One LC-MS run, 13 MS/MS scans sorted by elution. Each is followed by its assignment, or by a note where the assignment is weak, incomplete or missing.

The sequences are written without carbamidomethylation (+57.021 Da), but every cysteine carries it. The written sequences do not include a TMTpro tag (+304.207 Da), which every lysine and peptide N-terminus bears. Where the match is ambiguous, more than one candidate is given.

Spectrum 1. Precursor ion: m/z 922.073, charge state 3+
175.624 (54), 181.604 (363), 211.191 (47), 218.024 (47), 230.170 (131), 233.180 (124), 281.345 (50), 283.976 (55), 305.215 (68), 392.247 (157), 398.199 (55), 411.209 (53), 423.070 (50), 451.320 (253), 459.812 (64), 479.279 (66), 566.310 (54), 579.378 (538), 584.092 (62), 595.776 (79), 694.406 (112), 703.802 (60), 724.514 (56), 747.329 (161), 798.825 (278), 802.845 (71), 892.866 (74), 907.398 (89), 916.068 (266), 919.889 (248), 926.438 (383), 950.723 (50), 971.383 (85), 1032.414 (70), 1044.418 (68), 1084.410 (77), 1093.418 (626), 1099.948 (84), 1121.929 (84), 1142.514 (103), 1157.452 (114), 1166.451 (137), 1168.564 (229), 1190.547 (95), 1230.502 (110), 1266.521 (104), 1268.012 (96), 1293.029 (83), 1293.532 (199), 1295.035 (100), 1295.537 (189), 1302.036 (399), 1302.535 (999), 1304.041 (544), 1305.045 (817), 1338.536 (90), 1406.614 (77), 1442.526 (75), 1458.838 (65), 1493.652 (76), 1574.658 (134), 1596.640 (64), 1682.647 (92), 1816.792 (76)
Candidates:
#1 SSSGSTDSEESTDSEEEDGAK, carrying a sodium ion in place of a proton (+21.982 Da) at an undetermined site | 90%
Organism: Mus musculus
Fragment matches:
* 451.320 = y1
* 579.378 = y3
* 694.406 = y4
* 1168.564 = y8
* 1406.614 = y10
* 1493.652 = y11
* 747.329 = y11^2
* 919.889 = y14^2
* 1099.948 = y18^2
* 392.247 = b1
* 479.279 = b2
* 566.310 = b3
* 926.438 = b7
* 1142.514 = b9
* 1596.640 = b13
* 802.845 = y12-H2O^2
* 916.068 = prec-H2O^3
* 305.215 = tag ion

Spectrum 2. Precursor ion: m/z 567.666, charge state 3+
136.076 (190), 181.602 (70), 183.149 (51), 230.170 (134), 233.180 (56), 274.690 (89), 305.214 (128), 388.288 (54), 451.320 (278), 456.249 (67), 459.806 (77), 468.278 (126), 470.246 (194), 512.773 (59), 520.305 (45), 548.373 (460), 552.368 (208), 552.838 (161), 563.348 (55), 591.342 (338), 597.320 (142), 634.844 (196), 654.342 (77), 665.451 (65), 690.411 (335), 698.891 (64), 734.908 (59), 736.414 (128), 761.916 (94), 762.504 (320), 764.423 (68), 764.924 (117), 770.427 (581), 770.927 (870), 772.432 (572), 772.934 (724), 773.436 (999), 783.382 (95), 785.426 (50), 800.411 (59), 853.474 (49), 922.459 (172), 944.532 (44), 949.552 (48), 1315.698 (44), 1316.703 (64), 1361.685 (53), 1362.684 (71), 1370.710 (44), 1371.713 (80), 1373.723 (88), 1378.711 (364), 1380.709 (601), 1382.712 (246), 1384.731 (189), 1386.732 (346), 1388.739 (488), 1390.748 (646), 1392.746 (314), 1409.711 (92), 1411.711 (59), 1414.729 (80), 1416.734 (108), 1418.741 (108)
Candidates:
#1 YEGERPLTK | 99%
Monoisotopic mass: 1699.9754 Da
Organism: Mus musculus
Peptide ends: one end was not made by the enzyme
Fragment matches:
* 451.320 = y1
* 552.368 = y2
* 665.451 = y3
* 762.504 = y4
* 459.806 = y5^2
* 552.838 = y7^2
* 468.278 = b1
* 597.320 = b2
* 654.342 = b3
* 783.382 = b4
* 470.246 = b5^2
* 922.459 = b5-NH3
* 136.076 = imm(Y)
* 305.214 = tag ion

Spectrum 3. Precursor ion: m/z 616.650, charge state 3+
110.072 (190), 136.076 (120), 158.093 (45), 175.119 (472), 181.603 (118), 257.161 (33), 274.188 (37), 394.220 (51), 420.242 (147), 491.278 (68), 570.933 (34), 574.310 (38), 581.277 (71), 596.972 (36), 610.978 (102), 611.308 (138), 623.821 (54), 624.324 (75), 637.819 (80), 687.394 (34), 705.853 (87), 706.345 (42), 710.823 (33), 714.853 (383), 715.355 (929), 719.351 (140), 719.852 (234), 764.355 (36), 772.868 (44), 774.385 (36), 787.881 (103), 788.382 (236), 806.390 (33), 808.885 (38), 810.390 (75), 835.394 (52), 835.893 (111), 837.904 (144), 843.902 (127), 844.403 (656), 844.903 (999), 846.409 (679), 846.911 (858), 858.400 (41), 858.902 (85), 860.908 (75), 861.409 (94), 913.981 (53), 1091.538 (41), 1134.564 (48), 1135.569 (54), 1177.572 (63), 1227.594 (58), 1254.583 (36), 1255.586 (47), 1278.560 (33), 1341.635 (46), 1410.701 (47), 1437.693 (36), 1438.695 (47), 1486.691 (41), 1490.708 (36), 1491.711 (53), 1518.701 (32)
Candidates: unknown

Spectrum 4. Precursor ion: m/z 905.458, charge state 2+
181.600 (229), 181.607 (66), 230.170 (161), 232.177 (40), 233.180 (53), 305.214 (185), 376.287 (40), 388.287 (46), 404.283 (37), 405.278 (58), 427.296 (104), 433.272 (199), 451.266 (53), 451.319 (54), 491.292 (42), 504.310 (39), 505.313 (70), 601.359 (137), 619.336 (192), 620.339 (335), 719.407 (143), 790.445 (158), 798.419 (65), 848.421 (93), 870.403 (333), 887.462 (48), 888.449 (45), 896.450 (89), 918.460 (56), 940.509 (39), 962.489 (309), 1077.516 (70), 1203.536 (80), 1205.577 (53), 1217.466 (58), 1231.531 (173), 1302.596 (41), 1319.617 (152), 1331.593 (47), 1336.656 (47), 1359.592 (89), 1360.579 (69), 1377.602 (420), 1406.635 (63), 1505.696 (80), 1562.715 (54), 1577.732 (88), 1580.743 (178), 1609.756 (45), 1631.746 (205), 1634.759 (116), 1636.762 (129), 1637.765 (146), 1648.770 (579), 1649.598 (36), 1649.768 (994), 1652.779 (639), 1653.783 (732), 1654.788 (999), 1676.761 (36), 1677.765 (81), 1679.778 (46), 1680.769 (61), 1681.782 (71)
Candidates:
#1 WNQDTMEQK plus a sodium ion in place of a proton (+21.982 Da), site not determined | 40%
#2 something else | 60%
Fragment matches:
* 451.319 = y1
* 962.489 = y5
* 1077.516 = y6
* 1205.577 = y7
* 1319.617 = y8
* 491.292 = b1
* 848.421 = b4
* 1231.531 = b7
* 1359.592 = b8
* 1302.596 = y8-NH3
* 1203.536 = a7
* 1331.593 = a8
* 896.450 = prec-H2O^2
* 305.214 = tag ion

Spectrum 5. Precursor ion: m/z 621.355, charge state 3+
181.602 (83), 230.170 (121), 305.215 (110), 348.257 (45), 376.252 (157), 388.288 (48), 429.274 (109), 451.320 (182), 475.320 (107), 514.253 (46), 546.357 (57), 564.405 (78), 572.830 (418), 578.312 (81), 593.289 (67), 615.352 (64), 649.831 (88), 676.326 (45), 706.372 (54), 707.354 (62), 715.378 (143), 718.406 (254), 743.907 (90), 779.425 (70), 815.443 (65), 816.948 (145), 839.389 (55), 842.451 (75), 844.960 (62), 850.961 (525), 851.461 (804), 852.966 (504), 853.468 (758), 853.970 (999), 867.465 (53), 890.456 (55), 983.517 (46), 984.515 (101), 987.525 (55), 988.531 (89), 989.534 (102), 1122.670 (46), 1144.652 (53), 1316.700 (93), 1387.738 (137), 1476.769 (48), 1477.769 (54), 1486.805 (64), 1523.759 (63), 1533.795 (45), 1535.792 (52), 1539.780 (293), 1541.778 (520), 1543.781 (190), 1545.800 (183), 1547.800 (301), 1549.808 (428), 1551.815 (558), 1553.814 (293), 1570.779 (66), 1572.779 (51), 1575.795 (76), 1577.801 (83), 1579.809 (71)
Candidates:
#1 AVAGDASESALLK and a sodium ion in place of a proton (+21.982 Da), position not fixed by the fragments | 90%
Organism: Mus musculus
Fragment matches:
* 451.320 = y1
* 564.405 = y2
* 1144.652 = y8
* 572.830 = y8^2
* 1316.700 = y10
* 1387.738 = y11
* 1486.805 = y12
* 743.907 = y12^2
* 376.252 = b1
* 475.320 = b2
* 546.357 = b3
* 718.406 = b5
* 348.257 = a1
* 615.352 = prec-H2O^3
* 305.215 = tag ion

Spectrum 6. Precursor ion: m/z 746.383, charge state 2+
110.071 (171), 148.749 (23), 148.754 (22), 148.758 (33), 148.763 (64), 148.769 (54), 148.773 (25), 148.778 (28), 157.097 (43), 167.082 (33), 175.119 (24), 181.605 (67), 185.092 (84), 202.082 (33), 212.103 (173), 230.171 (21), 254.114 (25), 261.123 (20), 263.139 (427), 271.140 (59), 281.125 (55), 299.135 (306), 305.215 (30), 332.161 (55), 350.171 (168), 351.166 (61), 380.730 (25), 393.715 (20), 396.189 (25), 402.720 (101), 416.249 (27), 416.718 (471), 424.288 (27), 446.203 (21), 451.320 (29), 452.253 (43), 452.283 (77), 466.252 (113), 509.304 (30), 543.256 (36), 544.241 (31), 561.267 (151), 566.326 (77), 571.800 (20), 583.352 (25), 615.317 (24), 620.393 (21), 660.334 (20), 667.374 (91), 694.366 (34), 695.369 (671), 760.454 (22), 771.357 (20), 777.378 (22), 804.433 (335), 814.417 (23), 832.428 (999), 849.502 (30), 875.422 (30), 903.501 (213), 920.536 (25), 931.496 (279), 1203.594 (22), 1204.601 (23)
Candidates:
#1 FGGEHVPNSPF | 99%
Monoisotopic mass: 1490.7479 Da
Organism: Mus musculus
Peptide ends: one end was not made by the enzyme
Fragment matches:
* 263.139 = y2
* 350.171 = y3
* 561.267 = y5
* 660.334 = y6
* 452.283 = b1
* 509.304 = b2
* 566.326 = b3
* 695.369 = b4
* 832.428 = b5
* 416.718 = b5^2
* 931.496 = b6
* 466.252 = b6^2
* 571.800 = b8^2
* 615.317 = b9^2
* 332.161 = y3-H2O
* 446.203 = y4-H2O
* 543.256 = y5-H2O
* 544.241 = y5-NH3
* 814.417 = b5-H2O
* 424.288 = a1
* 667.374 = a4
* 804.433 = a5
* 903.501 = a6
* 157.097 = internal SP-CO
* 167.082 = internal SP-H2O
* 185.092 = internal SP
* 202.082 = internal NS
* 212.103 = internal PN
* 281.125 = internal PNS-H2O
* 299.135 = internal PNS
* 396.189 = internal PNSP
* 110.071 = imm(H)
* 305.215 = tag ion

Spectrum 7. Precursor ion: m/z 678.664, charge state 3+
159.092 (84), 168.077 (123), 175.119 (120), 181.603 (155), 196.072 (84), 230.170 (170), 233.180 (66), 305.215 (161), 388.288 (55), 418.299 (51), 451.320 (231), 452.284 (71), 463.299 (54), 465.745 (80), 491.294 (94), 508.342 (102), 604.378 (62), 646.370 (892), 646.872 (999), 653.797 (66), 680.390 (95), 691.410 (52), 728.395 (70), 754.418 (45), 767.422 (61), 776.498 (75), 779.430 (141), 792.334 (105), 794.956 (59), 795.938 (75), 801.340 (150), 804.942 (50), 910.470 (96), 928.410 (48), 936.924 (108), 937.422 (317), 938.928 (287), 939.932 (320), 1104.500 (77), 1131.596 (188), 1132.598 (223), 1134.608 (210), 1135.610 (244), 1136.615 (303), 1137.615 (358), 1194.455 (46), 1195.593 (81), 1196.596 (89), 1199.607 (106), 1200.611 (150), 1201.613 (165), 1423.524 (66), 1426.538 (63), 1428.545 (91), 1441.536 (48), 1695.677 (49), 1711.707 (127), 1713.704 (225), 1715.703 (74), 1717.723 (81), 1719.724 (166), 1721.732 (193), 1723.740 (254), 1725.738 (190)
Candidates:
#1 FFETCDLDNDK with a sodium ion in place of a proton (+21.982 Da) (unlocalised) | 40%
#2 something else | 60%
Fragment matches:
* 451.320 = y1
* 680.390 = y3
* 465.745 = y5^2
* 653.797 = y8^2
* 452.284 = b1
* 728.395 = b3
* 1104.500 = b6
* 305.215 = tag ion

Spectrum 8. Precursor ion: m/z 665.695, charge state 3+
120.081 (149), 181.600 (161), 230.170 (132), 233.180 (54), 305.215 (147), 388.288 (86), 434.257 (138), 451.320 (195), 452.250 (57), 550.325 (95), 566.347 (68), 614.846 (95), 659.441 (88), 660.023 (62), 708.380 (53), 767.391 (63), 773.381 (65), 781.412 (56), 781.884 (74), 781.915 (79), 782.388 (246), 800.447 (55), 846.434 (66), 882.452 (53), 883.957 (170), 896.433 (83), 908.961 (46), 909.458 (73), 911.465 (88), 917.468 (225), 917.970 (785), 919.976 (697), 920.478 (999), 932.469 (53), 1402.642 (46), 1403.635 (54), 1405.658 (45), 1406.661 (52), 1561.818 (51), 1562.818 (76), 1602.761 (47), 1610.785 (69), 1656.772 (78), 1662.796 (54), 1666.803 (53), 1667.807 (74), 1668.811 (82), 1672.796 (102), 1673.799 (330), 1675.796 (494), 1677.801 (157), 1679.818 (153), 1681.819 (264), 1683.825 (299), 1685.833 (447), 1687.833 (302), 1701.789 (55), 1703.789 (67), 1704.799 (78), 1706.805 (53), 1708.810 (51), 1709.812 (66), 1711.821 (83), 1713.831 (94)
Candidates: unidentified

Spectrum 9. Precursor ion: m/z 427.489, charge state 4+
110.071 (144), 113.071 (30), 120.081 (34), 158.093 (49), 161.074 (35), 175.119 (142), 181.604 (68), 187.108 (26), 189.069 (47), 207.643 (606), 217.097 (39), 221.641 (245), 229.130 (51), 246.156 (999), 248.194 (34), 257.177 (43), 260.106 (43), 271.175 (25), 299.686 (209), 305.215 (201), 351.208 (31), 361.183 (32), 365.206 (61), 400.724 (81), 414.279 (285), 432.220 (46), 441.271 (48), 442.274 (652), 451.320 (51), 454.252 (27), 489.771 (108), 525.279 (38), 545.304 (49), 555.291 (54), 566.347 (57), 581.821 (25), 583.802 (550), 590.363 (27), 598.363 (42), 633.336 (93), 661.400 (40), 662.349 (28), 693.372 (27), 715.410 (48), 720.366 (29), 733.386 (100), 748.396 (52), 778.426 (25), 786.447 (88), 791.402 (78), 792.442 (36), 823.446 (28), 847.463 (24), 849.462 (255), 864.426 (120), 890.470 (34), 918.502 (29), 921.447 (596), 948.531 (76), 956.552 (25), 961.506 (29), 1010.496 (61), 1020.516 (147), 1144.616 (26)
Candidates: unassigned

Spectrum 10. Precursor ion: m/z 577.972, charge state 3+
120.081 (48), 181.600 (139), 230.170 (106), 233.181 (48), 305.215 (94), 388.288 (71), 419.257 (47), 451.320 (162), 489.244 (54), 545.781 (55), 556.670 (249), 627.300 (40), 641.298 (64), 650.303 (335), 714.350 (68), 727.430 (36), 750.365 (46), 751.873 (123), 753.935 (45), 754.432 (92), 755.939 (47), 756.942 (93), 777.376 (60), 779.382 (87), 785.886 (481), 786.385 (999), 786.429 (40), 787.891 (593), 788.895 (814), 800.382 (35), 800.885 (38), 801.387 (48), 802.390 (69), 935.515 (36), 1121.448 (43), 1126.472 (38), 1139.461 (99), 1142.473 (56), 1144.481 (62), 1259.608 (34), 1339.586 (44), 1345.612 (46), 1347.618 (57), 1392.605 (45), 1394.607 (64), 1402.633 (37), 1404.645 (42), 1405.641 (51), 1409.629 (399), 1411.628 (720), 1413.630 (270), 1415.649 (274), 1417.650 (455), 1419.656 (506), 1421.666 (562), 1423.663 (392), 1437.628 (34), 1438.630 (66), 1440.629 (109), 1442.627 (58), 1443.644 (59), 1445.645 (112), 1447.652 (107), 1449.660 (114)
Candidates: no reliable match

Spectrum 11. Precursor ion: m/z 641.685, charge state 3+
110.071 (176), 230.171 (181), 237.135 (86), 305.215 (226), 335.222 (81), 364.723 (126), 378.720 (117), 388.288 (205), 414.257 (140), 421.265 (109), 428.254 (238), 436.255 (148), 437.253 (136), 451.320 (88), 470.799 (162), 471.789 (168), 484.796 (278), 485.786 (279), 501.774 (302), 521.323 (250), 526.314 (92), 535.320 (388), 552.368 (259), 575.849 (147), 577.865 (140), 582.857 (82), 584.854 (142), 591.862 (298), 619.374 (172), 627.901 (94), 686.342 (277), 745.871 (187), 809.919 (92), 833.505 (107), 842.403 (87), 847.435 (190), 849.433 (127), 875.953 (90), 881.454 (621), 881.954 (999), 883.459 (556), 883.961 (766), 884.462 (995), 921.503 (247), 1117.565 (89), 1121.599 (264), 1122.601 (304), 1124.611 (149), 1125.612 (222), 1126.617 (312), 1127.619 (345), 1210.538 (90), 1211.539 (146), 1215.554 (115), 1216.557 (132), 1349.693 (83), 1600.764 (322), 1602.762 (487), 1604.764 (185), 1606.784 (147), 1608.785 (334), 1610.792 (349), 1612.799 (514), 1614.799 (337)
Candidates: not identified

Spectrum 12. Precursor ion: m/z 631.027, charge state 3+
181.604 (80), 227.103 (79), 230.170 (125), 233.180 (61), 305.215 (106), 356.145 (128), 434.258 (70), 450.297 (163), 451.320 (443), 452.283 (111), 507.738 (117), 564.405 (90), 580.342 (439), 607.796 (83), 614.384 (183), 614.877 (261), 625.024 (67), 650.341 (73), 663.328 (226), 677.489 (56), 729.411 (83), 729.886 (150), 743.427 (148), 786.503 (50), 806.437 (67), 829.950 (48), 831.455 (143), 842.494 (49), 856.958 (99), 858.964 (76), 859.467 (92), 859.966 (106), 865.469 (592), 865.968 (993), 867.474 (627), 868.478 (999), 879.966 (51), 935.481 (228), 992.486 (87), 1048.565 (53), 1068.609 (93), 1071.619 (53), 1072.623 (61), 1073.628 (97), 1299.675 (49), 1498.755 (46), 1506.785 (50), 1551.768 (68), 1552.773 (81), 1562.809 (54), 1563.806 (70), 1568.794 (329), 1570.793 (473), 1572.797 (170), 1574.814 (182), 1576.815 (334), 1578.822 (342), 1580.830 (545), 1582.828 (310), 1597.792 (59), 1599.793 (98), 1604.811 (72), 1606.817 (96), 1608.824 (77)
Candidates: unknown

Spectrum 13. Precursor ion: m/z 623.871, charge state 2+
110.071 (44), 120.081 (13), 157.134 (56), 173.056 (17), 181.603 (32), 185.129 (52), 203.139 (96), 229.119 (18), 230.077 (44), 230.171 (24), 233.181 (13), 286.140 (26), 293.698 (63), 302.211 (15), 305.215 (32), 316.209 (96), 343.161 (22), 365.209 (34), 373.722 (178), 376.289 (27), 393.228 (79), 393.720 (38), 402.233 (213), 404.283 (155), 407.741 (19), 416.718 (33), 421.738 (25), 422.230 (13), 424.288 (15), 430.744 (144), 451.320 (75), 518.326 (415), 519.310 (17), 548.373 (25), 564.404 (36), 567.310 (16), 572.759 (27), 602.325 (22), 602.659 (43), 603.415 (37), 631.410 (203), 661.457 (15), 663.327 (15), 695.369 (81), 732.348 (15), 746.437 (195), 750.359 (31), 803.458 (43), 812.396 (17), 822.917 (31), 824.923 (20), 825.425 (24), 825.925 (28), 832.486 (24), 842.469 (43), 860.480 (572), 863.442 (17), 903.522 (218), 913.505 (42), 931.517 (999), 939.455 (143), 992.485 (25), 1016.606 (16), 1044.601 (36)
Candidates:
#1 VNIDGGAIAL | 99%
Monoisotopic mass: 1245.7253 Da
Organism: Mus musculus
Peptide ends: one end was not made by the enzyme
Fragment matches:
* 203.139 = y2
* 404.283 = b1
* 518.326 = b2
* 631.410 = b3
* 746.437 = b4
* 803.458 = b5
* 860.480 = b6
* 931.517 = b7
* 1044.601 = b8
* 185.129 = y2-H2O
* 842.469 = b6-H2O
* 913.505 = b7-H2O
* 376.289 = a1
* 603.415 = a3
* 832.486 = a6
* 903.522 = a7
* 1016.606 = a8
* 173.056 = internal DG
* 229.119 = internal ID
* 230.077 = internal DGG
* 286.140 = internal IDG
* 343.161 = internal NID
* 305.215 = tag ion

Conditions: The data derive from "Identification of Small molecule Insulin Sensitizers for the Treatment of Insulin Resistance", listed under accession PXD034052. Source organism: Mus musculus. The study develops a luminescence-based high-throughput assay for GLUT4 translocation and identifies a small-molecule insulin sensitizer that acts through Unc119 proteins, independently of PPAR. Proteomics samples were TMTpro 16-plex labelled, pooled and fractionated, so each run holds a mix of conditions. Sample conditions: multiplex: pooled TMTpro-16plex channels of mixed experimental conditions. Proteins were proteolysed with trypsin. MS/MS on Orbitrap Eclipse, fragmentation by HCD.